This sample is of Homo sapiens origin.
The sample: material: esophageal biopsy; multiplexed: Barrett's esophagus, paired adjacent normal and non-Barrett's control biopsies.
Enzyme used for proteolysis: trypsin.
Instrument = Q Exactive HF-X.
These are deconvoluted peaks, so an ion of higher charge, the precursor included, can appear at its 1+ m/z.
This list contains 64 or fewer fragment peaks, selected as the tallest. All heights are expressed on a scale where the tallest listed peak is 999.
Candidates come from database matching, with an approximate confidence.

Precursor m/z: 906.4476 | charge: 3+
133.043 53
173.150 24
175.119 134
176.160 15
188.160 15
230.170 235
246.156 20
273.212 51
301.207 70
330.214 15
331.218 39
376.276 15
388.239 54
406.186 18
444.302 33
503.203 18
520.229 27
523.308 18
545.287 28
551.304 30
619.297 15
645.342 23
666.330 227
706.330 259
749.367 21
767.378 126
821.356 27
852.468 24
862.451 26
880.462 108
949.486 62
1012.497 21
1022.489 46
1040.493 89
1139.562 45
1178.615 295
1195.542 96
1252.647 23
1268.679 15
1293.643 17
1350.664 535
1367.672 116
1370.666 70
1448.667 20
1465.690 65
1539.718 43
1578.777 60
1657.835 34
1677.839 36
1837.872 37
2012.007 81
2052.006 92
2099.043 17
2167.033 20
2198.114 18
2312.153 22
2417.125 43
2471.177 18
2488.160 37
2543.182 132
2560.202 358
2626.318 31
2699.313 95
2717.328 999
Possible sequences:
1. (tmt)-ASYDTLC(cam)VLDGDK(tmt)DSVNC(cam)AR: secure
Modified residues: a TMT 6/10/11-plex tag on the N-terminus, carbamidomethylation on C7, a TMT 6/10/11-plex tag on K13 and carbamidomethylation on C18 | Formula: C107[13C]8H187N29[15N]2O40S2 | Calculated mass: 2716.3202 Da | Mass error: +0.3 ppm | Explained intensity: 79% | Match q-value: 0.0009 | Taxon: Homo sapiens | Observed mass: 2716.321 Da
Assigned peaks: Imm-C(cam) at 133.043, y1 at 175.119, cleaved tag at 230.170, y2 at 246.156, a1 at 273.212, b1 at 301.207, b2 at 388.239, y3 at 406.186, y4-NH3 at 503.203, y4 at 520.229, a3 at 523.308, b3 at 551.304, y5 at 619.297, int DGDK(tmt) at 645.342, b4 at 666.330, y6 at 706.330, b5-H2O at 749.367, b5 at 767.378, y7 at 821.356, a6 at 852.468, b6-H2O at 862.451, b6 at 880.462, a7 at 1012.497, b7-H2O at 1022.489, b7 at 1040.493, b8 at 1139.562, y8 at 1178.615, b9 at 1252.647, y9 at 1293.643, y10 at 1350.664, b10 at 1367.672, y11-NH3 at 1448.667, y11 at 1465.690, b12 at 1539.718, y12 at 1578.777, y13 at 1677.839, y14 at 1837.872, b14 at 2012.007, y16 at 2052.006, b15 at 2099.043, y17 at 2167.033, b16 at 2198.114, b17 at 2312.153, y19 at 2417.125, precursor at 2717.328